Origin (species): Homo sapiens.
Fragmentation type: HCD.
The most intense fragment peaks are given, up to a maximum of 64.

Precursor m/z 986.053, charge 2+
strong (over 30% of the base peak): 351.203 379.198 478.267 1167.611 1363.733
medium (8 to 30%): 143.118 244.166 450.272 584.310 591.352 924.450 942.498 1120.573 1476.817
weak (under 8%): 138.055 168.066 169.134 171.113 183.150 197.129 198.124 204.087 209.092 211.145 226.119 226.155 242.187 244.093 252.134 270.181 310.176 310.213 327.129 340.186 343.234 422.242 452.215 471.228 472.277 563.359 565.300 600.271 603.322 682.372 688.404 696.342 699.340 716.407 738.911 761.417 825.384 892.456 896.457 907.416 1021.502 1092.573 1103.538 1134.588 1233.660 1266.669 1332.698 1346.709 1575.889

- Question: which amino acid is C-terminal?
  Residue: lysine (K).

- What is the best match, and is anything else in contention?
  QPAVVLPVPQPEIMEVPK
Certainty: 0.99

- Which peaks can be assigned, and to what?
  y2 244.166, y3 343.234, y4 472.277, y5 603.322, y6 716.407, y8 942.498, y10 1167.611, y10++ 584.310, y11 1266.669, y12 1363.733, y12++ 682.372, y13 1476.817, y13++ 738.911, y14 1575.889, b2 226.119, y2-H2O 226.155, y12-NH3 1346.709, b2-NH3 209.092, b4-NH3 379.198, b5-NH3 478.267, b6-NH3 591.352, b7-NH3 688.404, a2 198.124, internal AV-CO 143.118, internal PV-CO 169.134, internal AV 171.113, internal LP-CO 183.150, internal PV 197.129, internal LP 211.145, internal AVV 270.181, internal VLP 310.213, internal PEI 340.186, internal PVPQ 422.242, internal PQPE 452.215, internal PEIM 471.228, internal PQPEI 565.300, internal PEIME 600.271, internal PQPEIM 696.342, internal PEIMEV 699.340